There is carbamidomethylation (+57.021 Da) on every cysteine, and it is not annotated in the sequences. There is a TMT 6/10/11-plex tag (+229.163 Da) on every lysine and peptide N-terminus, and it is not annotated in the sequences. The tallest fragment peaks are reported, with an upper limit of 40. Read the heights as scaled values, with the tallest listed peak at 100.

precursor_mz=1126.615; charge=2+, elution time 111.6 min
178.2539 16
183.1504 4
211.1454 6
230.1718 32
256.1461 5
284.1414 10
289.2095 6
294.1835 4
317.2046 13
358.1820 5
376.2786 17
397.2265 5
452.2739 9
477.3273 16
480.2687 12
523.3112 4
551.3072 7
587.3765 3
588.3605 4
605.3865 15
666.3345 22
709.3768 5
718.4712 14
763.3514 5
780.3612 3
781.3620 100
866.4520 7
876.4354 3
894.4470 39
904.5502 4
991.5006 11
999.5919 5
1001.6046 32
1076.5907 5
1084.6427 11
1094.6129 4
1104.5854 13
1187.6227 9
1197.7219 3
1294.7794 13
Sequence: SYADDLPLM[Oxidation]PWLQTK (confidence 99%)
PTMs: oxidation on M9
Chemical formula: C98[13C]8H164N20[15N]2O29S
Bonds covered: 14 of 14
Species: Desulfitobacterium hafniense
Precursor neutral mass: 2251.215 Da
Residues the ladder does not order: none
Ion assignments:
internal LP-CO	183.1504
internal LP	211.1454
whole tag	230.1718
internal PW-CO	256.1461
internal PW	284.1414
a(1)	289.2095
b(1)	317.2046
internal PLM[Oxidation]	358.1820
y(1)	376.2786
internal PWL	397.2265
a(2)	452.2739
y(2)	477.3273
b(2)	480.2687
a(3)	523.3112
b(3)	551.3072
y(3)-H2O	587.3765
y(3)-NH3	588.3605
y(3)	605.3865
b(4)	666.3345
y(4)	718.4712
b(5)-H2O	763.3514
b(5)	781.3620
a(6)	866.4520
b(6)-H2O	876.4354
b(6)	894.4470
y(5)	904.5502
b(7)	991.5006
y(6)	1001.6046
a(8)	1076.5907
y(7)-CH4SO	1084.6427
prec-CH4SO++	1094.6129
b(8)	1104.5854
b(9)-CH4SO	1187.6227
y(8)-CH4SO	1197.7219
y(9)-CH4SO	1294.7794

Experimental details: Organism(s): Desulfitobacterium hafniense DCB-2. Conditions of this sample: strain: DCB-2; material: cells; extract: OFF-Gel peptide fraction; fraction: 01. Enzymatic digestion was performed using trypsin. The spectra come from Orbitrap Fusion Lumos, and fragmentation was by HCD.